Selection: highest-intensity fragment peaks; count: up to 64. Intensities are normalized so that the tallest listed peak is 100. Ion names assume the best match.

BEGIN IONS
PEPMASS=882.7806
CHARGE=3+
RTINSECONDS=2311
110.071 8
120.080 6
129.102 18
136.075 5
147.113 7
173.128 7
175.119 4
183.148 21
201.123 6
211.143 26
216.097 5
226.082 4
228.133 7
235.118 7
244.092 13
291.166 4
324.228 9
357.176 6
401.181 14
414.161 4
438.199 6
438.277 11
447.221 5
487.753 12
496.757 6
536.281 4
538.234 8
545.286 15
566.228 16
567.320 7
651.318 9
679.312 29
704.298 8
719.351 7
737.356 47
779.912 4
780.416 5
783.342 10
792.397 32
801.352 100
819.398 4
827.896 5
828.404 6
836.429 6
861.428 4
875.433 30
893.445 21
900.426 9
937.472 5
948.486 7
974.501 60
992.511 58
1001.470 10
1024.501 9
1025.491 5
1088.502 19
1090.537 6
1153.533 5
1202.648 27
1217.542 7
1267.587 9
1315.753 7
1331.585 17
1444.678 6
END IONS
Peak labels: 147.11 -> y(1) +K; 291.17 -> y(3) +SG; 438.20 -> y(4) +M(+15.99); 704.30 -> y(6) +HE; 801.35 -> y(7) +P; 401.18 -> y(7)(2+); 900.43 -> y(8) +V; 1001.47 -> y(9) +T; 1088.50 -> y(10) +S; 1217.54 -> y(11) +E; 1331.59 -> y(12) +N; 1444.68 -> y(13) +I; 827.90 -> y(15)(2+) +PI; 566.23 -> b(5); 679.31 -> b(6) +L; 792.40 -> b(7) +I; 893.45 -> b(8) +T; 447.22 -> b(8)(2+); 992.51 -> b(9) +V; 496.76 -> b(9)(2+); 545.29 -> b(10)(2+) +P; 1202.65 -> b(11) +I; 779.91 -> b(14)(2+) +INE; 129.10 -> y(1)-18; 737.36 -> y(7)-64; 783.34 -> y(7)-18; 937.47 -> y(9)-64; 1024.50 -> y(10)-64; 1267.59 -> y(12)-64; 819.40 -> y(15)-17(2+); 875.43 -> b(8)-18; 974.50 -> b(9)-18; 487.75 -> b(9)-18(2+); 536.28 -> b(10)-18(2+); 538.23 -> a(5); 651.32 -> a(6); 173.13 -> internal TV-28; 183.15 -> internal PI-28; 201.12 -> internal TV; 211.14 -> internal PI; 216.10 -> internal NE-28; 226.08 -> internal NE-18; 228.13 -> internal IN; 235.12 -> internal PH; 244.09 -> internal NE; 324.23 -> internal PII; 357.18 -> internal INE; 110.07 -> immonium H; 780.42 -> b(14)(2+) isotope; 828.40 -> y(15)(2+) isotope
Leading candidate: DAQNHLITVPIINESTVPHEM(+15.99)SGK
Posterior probability: 90%
Alternatives: none close
Modifications: oxidation on M21 | Formula: C113H184N32O39S | Share of listed intensity explained: 90% | Bonds covered: 17 of 23 | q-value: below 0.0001 | Residues whose order the peaks leave open: D1-H5, H19-E20, S22-G23

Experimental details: Digestion protease: trypsin. Tandem mass spectra were obtained on Orbitrap Exploris 480 by means of HCD fragmentation.